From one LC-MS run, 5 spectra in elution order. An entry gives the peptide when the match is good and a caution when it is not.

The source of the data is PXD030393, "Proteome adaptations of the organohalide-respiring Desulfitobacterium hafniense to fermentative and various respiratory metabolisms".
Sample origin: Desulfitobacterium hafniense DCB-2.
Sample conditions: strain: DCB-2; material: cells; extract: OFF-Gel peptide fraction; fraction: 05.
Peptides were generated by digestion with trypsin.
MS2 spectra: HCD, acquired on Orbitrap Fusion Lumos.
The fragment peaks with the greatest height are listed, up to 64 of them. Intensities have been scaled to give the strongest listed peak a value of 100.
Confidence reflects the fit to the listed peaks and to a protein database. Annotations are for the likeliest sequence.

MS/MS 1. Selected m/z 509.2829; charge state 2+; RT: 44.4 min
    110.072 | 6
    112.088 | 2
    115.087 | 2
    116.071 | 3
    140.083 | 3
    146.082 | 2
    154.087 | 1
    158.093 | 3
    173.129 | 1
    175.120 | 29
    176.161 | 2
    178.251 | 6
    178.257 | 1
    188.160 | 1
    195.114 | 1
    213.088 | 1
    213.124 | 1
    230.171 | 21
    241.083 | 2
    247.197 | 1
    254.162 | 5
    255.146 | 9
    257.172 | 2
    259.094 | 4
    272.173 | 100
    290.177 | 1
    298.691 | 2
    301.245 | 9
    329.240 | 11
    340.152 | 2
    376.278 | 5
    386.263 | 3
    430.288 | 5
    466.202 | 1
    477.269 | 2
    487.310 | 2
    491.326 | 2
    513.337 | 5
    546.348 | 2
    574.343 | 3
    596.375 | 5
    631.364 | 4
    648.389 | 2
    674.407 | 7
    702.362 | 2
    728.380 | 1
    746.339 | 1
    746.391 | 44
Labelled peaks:
y1 +R	175.120
y2 +P	272.173
b1 +(tmt)-V	329.240
b2 +T	430.288
b3 +G	487.310
b4 +S	574.343
b5 +G	631.364
b6 +D	746.391
y1-NH3	158.093
y2-H2O	254.162
y2-NH3	255.146
b6-H2O	728.380
a1	301.245
a4	546.348
internal DP	213.088
imm(R-NH3)	112.088
intact tag	230.171
Rank 1: (tmt)-VTGSGDPR (prob. 95%)

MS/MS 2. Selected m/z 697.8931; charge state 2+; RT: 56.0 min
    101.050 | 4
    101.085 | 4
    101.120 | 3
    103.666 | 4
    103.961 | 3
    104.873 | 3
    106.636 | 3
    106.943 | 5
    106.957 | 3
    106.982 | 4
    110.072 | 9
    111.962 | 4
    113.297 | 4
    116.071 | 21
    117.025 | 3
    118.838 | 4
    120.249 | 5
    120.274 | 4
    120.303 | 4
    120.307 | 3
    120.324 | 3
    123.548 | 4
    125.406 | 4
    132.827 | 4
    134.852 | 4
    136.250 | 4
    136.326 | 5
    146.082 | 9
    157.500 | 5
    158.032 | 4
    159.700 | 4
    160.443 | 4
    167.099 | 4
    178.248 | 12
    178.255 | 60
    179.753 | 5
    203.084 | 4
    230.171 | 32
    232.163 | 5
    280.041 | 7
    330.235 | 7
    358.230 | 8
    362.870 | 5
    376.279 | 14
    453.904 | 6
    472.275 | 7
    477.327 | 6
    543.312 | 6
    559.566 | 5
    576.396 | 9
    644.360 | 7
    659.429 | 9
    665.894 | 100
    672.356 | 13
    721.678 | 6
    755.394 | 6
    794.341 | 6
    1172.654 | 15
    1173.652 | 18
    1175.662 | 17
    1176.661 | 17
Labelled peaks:
y1 +K(tmt)	376.279
y2 +T	477.327
b2 +(tmt)-GA	358.230
b3 +N	472.275
a2	330.235
p-CH4SO++	665.894
intact tag	230.171
Rank 1: (tmt)-GANLGEM(ox)TK(tmt) (prob. 30%)

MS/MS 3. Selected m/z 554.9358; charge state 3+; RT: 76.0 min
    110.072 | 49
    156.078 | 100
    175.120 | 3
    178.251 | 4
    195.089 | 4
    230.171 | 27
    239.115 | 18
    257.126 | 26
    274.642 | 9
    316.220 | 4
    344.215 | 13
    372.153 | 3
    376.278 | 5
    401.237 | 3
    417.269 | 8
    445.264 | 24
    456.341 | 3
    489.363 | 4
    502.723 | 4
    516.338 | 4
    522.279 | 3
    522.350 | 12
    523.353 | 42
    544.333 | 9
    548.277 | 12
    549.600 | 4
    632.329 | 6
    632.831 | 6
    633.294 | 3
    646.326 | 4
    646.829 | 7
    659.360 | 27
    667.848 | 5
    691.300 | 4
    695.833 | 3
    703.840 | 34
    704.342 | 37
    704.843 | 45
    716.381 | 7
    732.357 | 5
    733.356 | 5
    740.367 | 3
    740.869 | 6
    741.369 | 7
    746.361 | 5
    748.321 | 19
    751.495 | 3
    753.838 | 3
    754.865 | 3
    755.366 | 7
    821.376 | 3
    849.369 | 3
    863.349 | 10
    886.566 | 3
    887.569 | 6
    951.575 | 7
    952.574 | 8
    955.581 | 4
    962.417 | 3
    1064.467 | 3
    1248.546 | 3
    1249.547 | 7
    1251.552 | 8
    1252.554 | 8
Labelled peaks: none
Rank 1: no confident match

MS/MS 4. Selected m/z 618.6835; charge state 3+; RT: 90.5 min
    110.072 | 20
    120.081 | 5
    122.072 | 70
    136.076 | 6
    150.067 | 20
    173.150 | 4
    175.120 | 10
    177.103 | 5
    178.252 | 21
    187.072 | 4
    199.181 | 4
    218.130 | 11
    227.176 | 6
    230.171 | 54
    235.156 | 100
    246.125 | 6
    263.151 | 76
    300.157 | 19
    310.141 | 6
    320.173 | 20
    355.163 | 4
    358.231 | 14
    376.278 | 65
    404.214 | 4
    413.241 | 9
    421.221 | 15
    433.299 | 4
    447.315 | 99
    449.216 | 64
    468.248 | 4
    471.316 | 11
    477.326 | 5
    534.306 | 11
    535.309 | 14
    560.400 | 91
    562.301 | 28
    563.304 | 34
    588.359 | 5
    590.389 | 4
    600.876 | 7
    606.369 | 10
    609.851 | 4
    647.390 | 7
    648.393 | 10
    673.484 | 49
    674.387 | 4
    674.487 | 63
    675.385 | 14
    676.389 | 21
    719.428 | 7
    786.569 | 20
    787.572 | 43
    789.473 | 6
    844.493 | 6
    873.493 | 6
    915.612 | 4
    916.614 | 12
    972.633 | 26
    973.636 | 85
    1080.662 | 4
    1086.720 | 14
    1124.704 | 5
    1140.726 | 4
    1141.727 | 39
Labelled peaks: none
Rank 1: none found

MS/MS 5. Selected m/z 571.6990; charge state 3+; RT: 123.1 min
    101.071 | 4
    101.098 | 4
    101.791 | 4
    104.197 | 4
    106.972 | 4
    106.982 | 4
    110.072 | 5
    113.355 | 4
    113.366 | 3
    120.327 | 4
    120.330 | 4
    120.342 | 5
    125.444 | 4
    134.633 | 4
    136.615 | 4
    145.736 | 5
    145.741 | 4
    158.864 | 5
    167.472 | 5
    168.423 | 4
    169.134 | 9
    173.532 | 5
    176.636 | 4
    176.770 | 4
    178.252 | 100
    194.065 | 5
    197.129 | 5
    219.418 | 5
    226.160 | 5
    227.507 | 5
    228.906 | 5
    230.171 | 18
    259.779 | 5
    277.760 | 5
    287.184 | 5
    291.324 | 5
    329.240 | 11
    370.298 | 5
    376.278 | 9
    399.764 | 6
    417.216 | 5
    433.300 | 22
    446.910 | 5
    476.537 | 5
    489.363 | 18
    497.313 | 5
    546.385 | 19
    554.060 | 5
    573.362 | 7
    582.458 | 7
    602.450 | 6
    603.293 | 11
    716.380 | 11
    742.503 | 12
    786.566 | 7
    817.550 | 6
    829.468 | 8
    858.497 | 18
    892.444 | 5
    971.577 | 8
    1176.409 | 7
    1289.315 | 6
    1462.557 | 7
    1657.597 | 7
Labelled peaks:
y1 +K(tmt)	376.278
y2 +G	433.300
y3 +I	546.385
y5 +PV	742.503
b1 +(tmt)-V	329.240
b3 +PF	573.362
b6 +LGD	858.497
b7 +L	971.577
intact tag	230.171
Rank 1: (tmt)-VPFLGDLPVIGK(tmt) (prob. 95%)